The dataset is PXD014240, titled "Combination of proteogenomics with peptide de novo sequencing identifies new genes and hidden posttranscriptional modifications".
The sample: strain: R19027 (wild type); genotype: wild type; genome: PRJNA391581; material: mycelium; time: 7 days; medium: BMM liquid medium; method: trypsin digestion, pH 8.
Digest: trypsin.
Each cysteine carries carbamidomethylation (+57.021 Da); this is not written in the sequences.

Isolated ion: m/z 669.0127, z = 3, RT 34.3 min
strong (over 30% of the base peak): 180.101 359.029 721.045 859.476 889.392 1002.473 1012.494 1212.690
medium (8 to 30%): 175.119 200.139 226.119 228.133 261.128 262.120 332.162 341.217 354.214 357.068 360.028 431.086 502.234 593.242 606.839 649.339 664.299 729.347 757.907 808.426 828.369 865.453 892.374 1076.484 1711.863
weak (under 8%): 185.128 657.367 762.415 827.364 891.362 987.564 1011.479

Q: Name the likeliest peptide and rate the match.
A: GAFNTNSTPQKPLFAQQR
Assignment confidence: confident
Could also be: none

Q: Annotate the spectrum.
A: 175.119 y1 | 354.214 PQK internal | 606.839 y10^2 | 649.339 y5 | 657.367 y11^2 | 757.907 y13^2 | 762.415 y6 | 808.426 y14^2 | 859.476 y7 | 865.453 y15^2 | 987.564 y8 | 1212.690 y10 | 1711.863 y15-H2O